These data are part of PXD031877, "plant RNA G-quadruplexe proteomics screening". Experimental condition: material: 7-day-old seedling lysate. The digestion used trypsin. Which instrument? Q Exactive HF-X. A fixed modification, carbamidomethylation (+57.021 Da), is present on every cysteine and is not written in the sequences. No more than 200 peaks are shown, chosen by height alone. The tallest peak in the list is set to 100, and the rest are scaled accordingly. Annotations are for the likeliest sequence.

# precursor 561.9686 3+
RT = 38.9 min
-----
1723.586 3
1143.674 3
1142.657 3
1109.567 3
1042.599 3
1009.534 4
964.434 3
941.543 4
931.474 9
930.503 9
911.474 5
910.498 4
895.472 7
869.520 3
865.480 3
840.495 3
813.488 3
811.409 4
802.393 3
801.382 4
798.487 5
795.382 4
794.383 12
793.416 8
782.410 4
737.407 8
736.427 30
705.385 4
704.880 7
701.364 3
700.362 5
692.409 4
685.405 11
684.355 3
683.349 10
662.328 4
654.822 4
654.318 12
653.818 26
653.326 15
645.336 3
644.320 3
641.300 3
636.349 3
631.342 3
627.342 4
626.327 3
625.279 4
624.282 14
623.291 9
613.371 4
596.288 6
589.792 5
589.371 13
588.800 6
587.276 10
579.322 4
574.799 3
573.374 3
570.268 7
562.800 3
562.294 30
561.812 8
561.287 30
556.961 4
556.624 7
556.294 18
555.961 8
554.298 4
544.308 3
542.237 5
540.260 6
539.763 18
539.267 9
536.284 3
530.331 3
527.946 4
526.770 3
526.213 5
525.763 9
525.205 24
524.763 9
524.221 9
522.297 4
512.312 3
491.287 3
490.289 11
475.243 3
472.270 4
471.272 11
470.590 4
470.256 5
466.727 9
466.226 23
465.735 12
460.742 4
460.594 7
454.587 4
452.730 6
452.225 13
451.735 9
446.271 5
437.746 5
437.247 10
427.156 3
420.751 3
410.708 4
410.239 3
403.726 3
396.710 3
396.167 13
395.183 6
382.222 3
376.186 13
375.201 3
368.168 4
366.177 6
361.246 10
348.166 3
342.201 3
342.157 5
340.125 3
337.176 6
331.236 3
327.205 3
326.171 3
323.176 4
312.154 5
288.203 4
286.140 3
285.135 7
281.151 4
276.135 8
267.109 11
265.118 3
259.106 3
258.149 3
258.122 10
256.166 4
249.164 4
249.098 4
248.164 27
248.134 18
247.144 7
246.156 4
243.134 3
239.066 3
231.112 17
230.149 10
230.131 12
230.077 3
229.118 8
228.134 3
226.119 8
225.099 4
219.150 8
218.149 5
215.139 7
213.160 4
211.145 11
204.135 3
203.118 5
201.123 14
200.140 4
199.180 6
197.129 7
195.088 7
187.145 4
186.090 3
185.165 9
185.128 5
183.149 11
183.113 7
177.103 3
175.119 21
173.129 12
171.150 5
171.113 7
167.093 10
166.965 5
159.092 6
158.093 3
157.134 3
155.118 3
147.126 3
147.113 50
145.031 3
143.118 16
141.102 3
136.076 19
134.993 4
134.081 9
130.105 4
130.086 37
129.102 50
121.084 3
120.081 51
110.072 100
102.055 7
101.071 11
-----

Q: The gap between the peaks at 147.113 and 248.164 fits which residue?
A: gap=101.051; residue=threonine (T); residue mass=101.048

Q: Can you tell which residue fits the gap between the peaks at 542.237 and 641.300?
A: Difference 99.063, in line with valine (V) (residue mass 99.068).

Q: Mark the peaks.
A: 147.113 [y1], 248.164 [y2], 361.246 [y3], 490.289 [y4], 736.427 [y6], 437.247 [y7^2], 930.503 [y8], 522.297 [y9^2], 1142.657 [y10], 704.880 [y12^2], 470.256 [y12^3], 276.135 [b2], 542.237 [b4], 641.300 [b5], 811.409 [b7], 662.328 [b11^2], 129.102 [y1-H2O], 130.086 [y1-NH3], 230.149 [y2-H2O], 258.122 [b2-H2O], 259.106 [b2-NH3], 395.183 [b3-H2O], 396.167 [b3-NH3], 623.291 [b5-H2O], 624.282 [b5-NH3], 312.154 [b5-H2O^2], 794.383 [b7-NH3], 465.735 [b8-H2O^2], 466.226 [b8-NH3^2], 539.267 [b9-H2O^2], 539.763 [b9-NH3^2], 588.800 [b10-H2O^2], 653.326 [b11-H2O^2], 653.818 [b11-NH3^2], 101.071 [a1], 555.961 [prec-H2O^3], 556.294 [prec-NH3^3], 143.118 [internal-IG-CO], 167.093 [internal-GH-CO], 171.113 [internal-IG], 185.165 [internal-VI-CO], 187.145 [internal-IT-CO], 195.088 [internal-GH], 197.129 [internal-IT-H2O], 201.123 [internal-EV-CO], 213.160 [internal-VI], 215.139 [internal-IT], 219.150 [internal-FV-CO], 229.118 [internal-EV], 243.134 [internal-EI], 247.144 [internal-FV], 249.098 [internal-HE-H2O], 267.109 [internal-HE], 285.135 [internal-FH], 342.157 [internal-GHF], 342.201 [internal-EVI], 348.166 [internal-HEV-H2O], 366.177 [internal-HEV], 376.186 [internal-FVE], 102.055 [imm. E], 110.072 [imm. H], 120.081 [imm. F], 121.084 [imm. F+i], 130.105 [y1-H2O+i], 286.140 [internal-FH+i], 437.746 [y7^2+i], 466.727 [b8-NH3^2+i], 470.590 [y12^3+i], 491.287 [y4+i], 540.260 [b9-NH3^2+i], 556.624 [prec-NH3^3+i], 556.961 [prec-NH3^3+2i], 654.318 [b11-NH3^2+i], 654.822 [b11-NH3^2+2i], 705.385 [y12^2+i], 795.382 [b7-NH3+i]

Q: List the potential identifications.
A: QFHEVIGHFVEITK, probability 99%